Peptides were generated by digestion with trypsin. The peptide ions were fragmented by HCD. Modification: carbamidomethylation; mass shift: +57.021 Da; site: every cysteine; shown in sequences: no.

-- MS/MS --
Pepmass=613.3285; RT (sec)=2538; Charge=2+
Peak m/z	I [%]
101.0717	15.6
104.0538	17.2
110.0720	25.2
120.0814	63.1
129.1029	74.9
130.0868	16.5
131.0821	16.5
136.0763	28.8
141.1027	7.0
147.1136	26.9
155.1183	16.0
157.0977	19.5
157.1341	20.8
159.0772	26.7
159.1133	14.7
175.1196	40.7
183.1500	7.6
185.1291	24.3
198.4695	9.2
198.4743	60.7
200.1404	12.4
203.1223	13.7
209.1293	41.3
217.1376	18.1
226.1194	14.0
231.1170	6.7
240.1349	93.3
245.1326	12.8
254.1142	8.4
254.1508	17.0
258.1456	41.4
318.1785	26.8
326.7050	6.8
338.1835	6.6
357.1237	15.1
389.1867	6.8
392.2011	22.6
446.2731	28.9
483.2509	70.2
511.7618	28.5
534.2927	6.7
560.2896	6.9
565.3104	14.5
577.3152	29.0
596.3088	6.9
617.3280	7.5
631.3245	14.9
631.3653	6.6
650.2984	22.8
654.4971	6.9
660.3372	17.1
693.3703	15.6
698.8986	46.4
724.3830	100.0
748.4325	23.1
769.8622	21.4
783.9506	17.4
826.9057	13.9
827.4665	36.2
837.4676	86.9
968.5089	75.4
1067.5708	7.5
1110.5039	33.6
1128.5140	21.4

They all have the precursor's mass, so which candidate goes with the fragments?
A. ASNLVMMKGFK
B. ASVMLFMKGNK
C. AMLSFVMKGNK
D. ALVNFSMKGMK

Selected: B, ASVMLFMKGNK. Matched b and y ions: 4 for A, 13 for B, 5 for C and 2 for D.

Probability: 99%
Annotated peaks:
* 104.0538 = imm(M)
* 120.0814 = imm(F)
* 129.1029 = y1-H2O
* 130.0868 = y1-NH3
* 131.0821 = a2
* 147.1136 = y1
* 159.0772 = b2
* 203.1223 = int(VM-CO)
* 217.1376 = int(ML-CO)
* 231.1170 = int(VM)
* 240.1349 = b3-H2O
* 245.1326 = int(ML)
* 258.1456 = b3
* 318.1785 = y3
* 389.1867 = b4
* 392.2011 = int(MLF)
* 446.2731 = y4
* 483.2509 = b9²⁺
* 534.2927 = y9²⁺
* 560.2896 = y5-NH3
* 577.3152 = y5
* 631.3245 = b6-H2O
* 724.3830 = y6
* 837.4676 = y7
* 968.5089 = y8
* 1067.5708 = y9